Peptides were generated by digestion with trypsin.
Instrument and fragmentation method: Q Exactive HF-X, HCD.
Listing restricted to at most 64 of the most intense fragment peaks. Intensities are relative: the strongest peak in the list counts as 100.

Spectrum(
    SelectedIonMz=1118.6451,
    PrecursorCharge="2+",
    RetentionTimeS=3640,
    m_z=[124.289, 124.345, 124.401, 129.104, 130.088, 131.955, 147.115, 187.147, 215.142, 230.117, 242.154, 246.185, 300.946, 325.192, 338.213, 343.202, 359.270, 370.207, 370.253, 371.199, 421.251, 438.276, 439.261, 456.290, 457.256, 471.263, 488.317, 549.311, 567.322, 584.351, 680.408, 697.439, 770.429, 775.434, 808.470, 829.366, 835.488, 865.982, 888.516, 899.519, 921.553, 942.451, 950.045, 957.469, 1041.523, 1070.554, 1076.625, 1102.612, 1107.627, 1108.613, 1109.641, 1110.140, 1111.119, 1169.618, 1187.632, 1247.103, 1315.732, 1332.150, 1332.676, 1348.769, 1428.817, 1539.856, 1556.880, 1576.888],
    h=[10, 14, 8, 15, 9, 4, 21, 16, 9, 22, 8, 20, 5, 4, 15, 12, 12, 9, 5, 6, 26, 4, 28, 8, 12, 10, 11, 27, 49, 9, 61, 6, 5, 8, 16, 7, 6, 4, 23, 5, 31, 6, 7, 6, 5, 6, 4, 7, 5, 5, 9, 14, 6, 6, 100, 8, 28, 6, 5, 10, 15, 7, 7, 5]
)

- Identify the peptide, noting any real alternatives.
  (pyro)-QILTQLQLKPSDLGTEELVK [secure, 99%]

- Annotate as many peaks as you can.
  129.10 y1-H2O
130.09 y1-NH3
147.12 y1
187.15 internal LT-CO
215.14 internal LT
230.12 internal TQ
242.15 internal QL
246.19 y2
325.19 internal LTQ-H2O
338.21 b3
343.20 internal LTQ
359.27 y3
370.25 internal QLK
421.25 b4-H2O
439.26 b4
456.29 internal ILTQ
471.26 internal TQLQ
488.32 y4
549.31 b5-H2O
567.32 b5
680.41 b6
770.43 y14-NH3++
775.43 y7
808.47 b7
835.49 y15++
865.98 b16-H2O++
888.52 y8
899.52 y16++
921.55 b8
950.05 y17++
1109.64 p-H2O++
1110.14 p-NH3++
1169.62 y11-H2O
1187.63 y11
1315.73 y12
1348.77 b12
1428.82 y13
1539.86 y14-NH3
1556.88 y14

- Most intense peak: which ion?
  Ion: y11. m/z: 1187.632. Corresponds to the last 11 residues (PSDLGTEELVK), charge 1+.